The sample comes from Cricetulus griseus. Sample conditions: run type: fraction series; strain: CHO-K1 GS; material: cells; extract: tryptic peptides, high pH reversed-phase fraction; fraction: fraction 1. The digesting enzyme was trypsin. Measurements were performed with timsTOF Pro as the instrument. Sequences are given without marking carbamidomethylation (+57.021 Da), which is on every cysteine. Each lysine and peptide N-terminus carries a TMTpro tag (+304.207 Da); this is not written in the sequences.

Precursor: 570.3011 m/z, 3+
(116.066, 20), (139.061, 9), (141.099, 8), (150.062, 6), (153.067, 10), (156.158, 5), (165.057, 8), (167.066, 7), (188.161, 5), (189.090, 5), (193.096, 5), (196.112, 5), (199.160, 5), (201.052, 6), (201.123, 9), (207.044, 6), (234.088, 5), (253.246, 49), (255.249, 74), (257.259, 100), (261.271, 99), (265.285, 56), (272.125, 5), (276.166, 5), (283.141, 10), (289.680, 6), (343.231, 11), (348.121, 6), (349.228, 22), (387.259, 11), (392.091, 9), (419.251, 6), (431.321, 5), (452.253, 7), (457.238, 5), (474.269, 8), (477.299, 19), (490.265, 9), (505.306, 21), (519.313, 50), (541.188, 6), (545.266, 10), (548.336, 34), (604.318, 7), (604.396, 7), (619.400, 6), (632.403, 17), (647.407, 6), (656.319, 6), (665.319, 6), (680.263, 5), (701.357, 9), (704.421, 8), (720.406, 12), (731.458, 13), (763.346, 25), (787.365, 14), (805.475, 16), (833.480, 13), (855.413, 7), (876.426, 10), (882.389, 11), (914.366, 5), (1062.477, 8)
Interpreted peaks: {"474.269": "y4", "763.346": "y6", "876.426": "y7", "1062.477": "y9", "477.299": "b2", "548.336": "b3", "647.407": "b4", "704.421": "b5", "833.480": "b6", "457.238": "y4-NH3", "805.475": "a6"}
ID: TAAVGEICEEGLR, very likely
Mods: only the fixed ones
Mass error: +1.7 ppm
Matched intensity: 16%
Bonds covered: 7 of 12
Observed mass: 1707.881 Da
Stretches of unproven order: T1-A2, C8-E9, E10-R13